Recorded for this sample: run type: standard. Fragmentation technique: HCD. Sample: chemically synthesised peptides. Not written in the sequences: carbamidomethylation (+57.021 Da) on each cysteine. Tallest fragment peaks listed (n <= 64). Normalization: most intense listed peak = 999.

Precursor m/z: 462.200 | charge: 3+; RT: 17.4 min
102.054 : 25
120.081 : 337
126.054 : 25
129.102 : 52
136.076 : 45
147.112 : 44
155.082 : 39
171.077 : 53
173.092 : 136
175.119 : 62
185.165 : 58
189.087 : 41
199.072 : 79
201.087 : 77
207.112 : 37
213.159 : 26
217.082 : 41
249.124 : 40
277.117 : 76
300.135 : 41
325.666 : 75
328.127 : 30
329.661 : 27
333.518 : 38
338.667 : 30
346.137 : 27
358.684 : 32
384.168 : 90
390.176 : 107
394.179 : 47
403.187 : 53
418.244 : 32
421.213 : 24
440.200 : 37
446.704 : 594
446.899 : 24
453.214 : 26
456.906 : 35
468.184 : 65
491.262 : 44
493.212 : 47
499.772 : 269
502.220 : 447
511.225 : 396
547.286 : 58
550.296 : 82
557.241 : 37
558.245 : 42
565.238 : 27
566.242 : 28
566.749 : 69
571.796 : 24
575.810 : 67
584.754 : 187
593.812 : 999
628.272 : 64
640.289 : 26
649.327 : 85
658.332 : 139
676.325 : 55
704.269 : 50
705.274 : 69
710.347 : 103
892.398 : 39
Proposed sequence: ESFESEEEKDR
Conf.: very strong
PTMs: none
Elemental formula: C56H85N15O26
Monoisotopic mass: 1383.5790 Da
Cleavages seen: 9 of 10
Measured neutral mass: 1383.578 Da
Residues whose order the peaks leave open: K9-D10
Peak annotations: 175.12: y1 +R, 418.24: y3 +KD, 547.29: y4 +E, 676.33: y5 +E, 338.67: y5 2+, 403.19: y6 2+ +E, 892.40: y7 +S, 446.70: y7 2+, 511.23: y8 2+ +E, 584.75: y9 2+ +F, 390.18: y9 3+, 628.27: y10 2+ +S, 217.08: b2 +ES, 329.66: y5-H2O 2+, 394.18: y6-H2O 2+, 502.22: y8-H2O 2+, 199.07: b2-H2O, 346.14: b3-H2O, 102.05: a1, 189.09: a2, 249.12: int FE-CO, 277.12: int FE, 120.08: imm F